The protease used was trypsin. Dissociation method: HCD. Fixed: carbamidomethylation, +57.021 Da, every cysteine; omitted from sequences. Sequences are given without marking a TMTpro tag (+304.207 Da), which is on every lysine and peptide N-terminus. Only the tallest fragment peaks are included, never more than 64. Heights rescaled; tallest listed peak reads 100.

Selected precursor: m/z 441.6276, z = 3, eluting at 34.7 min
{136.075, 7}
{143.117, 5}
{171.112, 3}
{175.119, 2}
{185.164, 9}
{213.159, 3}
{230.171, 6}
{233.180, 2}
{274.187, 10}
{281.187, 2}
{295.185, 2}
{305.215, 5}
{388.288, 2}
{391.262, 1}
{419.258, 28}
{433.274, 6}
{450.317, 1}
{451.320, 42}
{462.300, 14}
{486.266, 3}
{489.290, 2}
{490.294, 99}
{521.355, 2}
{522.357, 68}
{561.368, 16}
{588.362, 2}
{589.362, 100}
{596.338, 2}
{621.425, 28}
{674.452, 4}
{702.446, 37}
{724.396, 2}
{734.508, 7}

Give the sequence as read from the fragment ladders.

The precursor, m/z 441.6276 with charge state 3+, has neutral mass 1321.861 Da.

In the y series, reading runs from the C-terminus and begins at water plus a proton (19.018):
y1 451.320: +432.302 = K(+304.21)
y2 522.357: +71.037 = A
y3 621.425: +99.068 = V
y4 734.508: +113.083 = L/I
From the last y ion up to MH+: 588.36 = a gap that could be Q + R, after taking off the terminal +304.21

The b ladder begins at 1.007 (a proton) and is read from the N-terminus:
b1 419.258: +418.251 = N with the terminal +304.21
b2 490.294: +71.036 = A
b3 589.362: +99.068 = V
b4 702.446: +113.084 = L/I
Last b -> MH+ - H2O (whole peptide): 602.41 = a gap of unknown composition

NAVIVAK is the matched peptide, and its calculated mass is 1321.858 Da. The steps do not tell L from I, so the letters chosen there are not shown by the ladders.

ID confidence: 99%
Fragment annotation:
AV-CO internal 143.12
AV internal 171.11
VI-CO internal 185.16
VI internal 213.16
whole tag 305.22
a(1) 391.26
b(1) 419.26
y(1) 451.32
a(2) 462.30
b(2) 490.29
y(2) 522.36
a(3) 561.37
b(3) 589.36
y(3) 621.43
a(4) 674.45
b(4) 702.45
y(4) 734.51